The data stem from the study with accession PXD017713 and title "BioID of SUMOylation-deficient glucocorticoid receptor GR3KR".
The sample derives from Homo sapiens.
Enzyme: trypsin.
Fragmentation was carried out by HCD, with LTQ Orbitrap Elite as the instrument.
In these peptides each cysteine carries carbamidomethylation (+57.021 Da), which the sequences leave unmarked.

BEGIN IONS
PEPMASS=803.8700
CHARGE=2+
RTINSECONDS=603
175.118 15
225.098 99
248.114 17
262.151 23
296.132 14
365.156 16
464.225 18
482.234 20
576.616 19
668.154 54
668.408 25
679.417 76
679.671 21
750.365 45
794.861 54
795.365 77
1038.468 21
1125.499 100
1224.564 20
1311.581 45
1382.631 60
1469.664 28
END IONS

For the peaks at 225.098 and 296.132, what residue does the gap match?
Here the gap is 71.034, a match for alanine (A) with its residue mass of 71.037.

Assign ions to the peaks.
y1 (175.12) | y2 (262.15) | y10 (1038.47) | y11 (1125.50) | y12 (1224.56) | y14 (1382.63) | y15 (1469.66) | b2 (225.10) | b3 (296.13) | b5 (482.23) | b4-H2O (365.16) | b5-H2O (464.23) | precursor-H2O++ (794.86) | precursor-H2O++ isotope (795.37)

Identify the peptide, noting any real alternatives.
HSASVSSATGTTEESR, 99%

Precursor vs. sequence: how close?
Referenced to the computed m/z of 803.8688, the error is +1.5 ppm.

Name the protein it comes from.
DNA-binding protein RFX7 (RFX7, Q2KHR2), residues 491 to 506.